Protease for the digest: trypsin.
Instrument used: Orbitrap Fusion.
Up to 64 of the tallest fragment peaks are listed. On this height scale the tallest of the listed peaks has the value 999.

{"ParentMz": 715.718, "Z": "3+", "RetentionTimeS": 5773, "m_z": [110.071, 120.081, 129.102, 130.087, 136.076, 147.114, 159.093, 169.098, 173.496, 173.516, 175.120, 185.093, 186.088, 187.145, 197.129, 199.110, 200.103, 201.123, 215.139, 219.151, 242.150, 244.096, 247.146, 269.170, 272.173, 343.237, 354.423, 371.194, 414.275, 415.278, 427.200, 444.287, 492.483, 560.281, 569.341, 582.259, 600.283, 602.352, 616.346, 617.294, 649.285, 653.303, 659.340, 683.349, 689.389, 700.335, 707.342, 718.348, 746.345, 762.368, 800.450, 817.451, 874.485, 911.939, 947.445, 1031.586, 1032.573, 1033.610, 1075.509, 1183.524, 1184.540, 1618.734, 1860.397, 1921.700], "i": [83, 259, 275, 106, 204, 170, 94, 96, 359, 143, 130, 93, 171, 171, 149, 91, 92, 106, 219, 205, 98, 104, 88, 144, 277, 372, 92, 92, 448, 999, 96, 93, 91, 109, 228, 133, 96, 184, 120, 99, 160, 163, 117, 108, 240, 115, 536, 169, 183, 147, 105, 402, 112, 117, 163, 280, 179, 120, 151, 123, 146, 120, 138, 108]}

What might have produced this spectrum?
ANSATTATPSVLTIQSSATPVK
Certainty: 99%

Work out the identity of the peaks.
y8: 817.451
y3: 343.237
y10: 1031.586
y1-H2O: 129.102
y7: 689.389
y6: 602.352
b2: 186.088
y1: 147.114
b8: 718.348
b8-H2O: 700.335
y1-NH3: 130.087
y16^2+: 800.450
b7: 617.294
b5-H2O: 427.200
y4: 444.287
int. TATP: 371.194

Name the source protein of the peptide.
BMP-2-inducible protein kinase (BMP2K, Q9NSY1), residues 376 to 397.